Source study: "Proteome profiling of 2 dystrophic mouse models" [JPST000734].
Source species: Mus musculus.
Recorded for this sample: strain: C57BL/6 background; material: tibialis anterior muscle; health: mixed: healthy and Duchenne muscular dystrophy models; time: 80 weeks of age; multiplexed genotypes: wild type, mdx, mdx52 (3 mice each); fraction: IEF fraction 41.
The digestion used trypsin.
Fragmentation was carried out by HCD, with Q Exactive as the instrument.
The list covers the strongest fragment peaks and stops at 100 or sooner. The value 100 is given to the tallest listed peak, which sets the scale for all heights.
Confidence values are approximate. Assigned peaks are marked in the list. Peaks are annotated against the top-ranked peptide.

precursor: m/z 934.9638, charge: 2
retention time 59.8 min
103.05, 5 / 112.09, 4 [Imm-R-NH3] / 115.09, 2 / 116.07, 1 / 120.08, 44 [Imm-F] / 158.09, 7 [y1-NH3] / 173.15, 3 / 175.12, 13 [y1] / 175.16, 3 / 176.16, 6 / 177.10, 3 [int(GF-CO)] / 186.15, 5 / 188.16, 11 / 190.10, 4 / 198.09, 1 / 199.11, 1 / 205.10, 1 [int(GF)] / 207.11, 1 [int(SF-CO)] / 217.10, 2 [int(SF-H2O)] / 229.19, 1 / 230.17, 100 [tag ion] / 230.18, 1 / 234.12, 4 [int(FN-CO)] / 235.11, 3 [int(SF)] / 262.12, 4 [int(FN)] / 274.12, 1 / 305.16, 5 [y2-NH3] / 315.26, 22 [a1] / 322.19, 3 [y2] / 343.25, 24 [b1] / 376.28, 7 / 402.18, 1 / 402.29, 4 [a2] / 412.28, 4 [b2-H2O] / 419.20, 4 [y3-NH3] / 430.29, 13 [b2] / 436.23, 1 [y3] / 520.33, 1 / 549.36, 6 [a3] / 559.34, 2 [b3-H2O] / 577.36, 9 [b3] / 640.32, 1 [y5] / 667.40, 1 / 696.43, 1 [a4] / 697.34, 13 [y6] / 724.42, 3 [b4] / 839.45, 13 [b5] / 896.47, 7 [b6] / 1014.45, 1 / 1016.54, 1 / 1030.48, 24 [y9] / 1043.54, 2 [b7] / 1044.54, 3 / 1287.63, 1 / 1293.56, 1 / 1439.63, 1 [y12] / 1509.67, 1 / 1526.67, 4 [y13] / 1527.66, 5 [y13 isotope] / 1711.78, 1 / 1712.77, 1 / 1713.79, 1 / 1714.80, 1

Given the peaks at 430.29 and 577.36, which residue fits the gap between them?
A gap of 147.07 fits phenylalanine (F), residue mass 147.07.

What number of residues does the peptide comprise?
It has 14 residues.

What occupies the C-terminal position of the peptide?
Arginine [R].

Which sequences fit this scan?
(+229.16)-ISFFDGFEGGFNFR 0.99

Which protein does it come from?
Laminin subunit alpha-4 (Lama4, P97927), residues 1246 to 1259.

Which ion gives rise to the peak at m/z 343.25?
Peak at m/z 343.25, assigned b1: the first residue (I), charge 1+.

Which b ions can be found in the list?
b1, b2, b3, b4, b5, b6 and b7.

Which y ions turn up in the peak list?
y1, y2, y3, y5, y6, y9, y12 and y13.